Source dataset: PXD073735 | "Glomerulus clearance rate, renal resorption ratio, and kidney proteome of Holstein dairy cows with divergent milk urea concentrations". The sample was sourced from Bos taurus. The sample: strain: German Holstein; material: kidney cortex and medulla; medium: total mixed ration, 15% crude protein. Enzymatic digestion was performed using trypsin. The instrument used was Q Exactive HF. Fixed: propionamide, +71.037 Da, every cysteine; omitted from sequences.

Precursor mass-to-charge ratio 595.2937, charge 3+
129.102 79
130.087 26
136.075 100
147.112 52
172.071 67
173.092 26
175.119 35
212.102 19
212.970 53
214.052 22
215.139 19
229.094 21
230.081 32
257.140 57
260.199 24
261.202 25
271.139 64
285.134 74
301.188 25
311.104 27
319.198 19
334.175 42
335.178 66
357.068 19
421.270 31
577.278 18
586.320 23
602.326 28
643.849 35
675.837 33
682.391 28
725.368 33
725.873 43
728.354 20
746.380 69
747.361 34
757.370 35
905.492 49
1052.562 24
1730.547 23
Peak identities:
- y1, 147.112
- y7, 746.380
- y11++, 602.326
- y12++, 675.837
- y13++, 757.370
- b2, 172.071
- b3, 271.139
- y1-H2O, 129.102
- y1-NH3, 130.087
- y3-CH4SO, 301.188
- y7-CH4SO, 682.391
- y13-CH4SO++, 725.368
- imm Y, 136.075
- y13-CH4SO++ iso1, 725.873
Ranked matches:
1. NGVYM(ox)TDIKPQGVAM(ox)K: fairly confident
Theoretical neutral mass: 1782.8644 Da | Precursor mass error: -2.9 ppm | Explained intensity: 45% | Backbone bonds with an ion: 6 of 15 | Organism: Bos taurus | Precursor neutral mass: 1782.859 Da | Residues whose order the peaks leave open: N1-G2, T6-K9, P10-M15